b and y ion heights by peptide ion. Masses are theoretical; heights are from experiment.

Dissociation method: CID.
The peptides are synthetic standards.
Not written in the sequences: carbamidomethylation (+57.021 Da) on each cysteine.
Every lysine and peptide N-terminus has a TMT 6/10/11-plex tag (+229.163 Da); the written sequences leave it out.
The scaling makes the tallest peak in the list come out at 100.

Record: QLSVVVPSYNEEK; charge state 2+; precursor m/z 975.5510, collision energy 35
358.229	15	b1+
376.276	11	y1+
471.313	16	b2+
505.318	8	y2+
558.345	22	b3+
634.361	4	y3+
657.413	34	b4+
748.404	5	y4+
756.482	68	b5+
855.550	97	b6+
911.467	5	y5+
952.603	2	b7+
998.499	5	y6+
1095.552	100	y7+
1194.620	27	y8+
1293.689	20	y9+
1316.741	2	b10+
1392.757	5	y10+
1445.784	2	b11+
1479.789	7	y11+
1574.826	1	b12+
1592.873	4	y12+

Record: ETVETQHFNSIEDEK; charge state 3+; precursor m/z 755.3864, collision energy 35
359.213	7	b1+
375.198	2	y4++
376.276	28	y1+
460.260	6	b2+
475.256	1	y6++
527.772	47	b7++
532.277	1	y7++
559.329	13	b3+
601.306	33	b8++
605.811	2	y8++
620.345	43	y3+
658.328	41	b9++
674.341	19	y9++
688.371	53	b4+
701.844	21	b10++
738.370	3	y10++
758.386	6	b11++
789.419	34	b5+
822.907	27	b12++
853.415	2	y12++
862.472	39	y5+
880.420	33	b13++
902.949	2	y13++
917.478	100	b6+
944.942	14	b14++
949.504	49	y6+
953.473	9	y14++
1054.537	43	b7+
1063.547	76	y7+
1201.605	3	b8+
1210.615	32	y8+
1347.674	3	y9+

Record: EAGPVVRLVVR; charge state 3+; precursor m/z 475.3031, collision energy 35
175.119	16	y1+
274.187	4	y2+
321.724	2	y5++
359.213	8	b1+
371.258	2	y6++
373.256	9	y3+
430.250	4	b2+
486.340	20	y4+
487.271	35	b3+
497.830	8	y9++
526.327	16	b8++
533.348	45	y10++
575.861	64	b9++
584.324	3	b4+
625.395	100	b10++
683.393	24	b5+
782.461	4	b6+

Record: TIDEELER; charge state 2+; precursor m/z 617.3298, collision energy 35
175.119	4	y1+
304.162	2	y2+
331.218	8	b1+
417.246	28	y3+
444.302	7	b2+
546.288	22	y4+
559.329	100	b3+
675.331	86	y5+
688.371	23	b4+
790.358	10	y6+
817.414	48	b5+
903.442	11	y7+
930.498	19	b6+
1059.541	33	b7+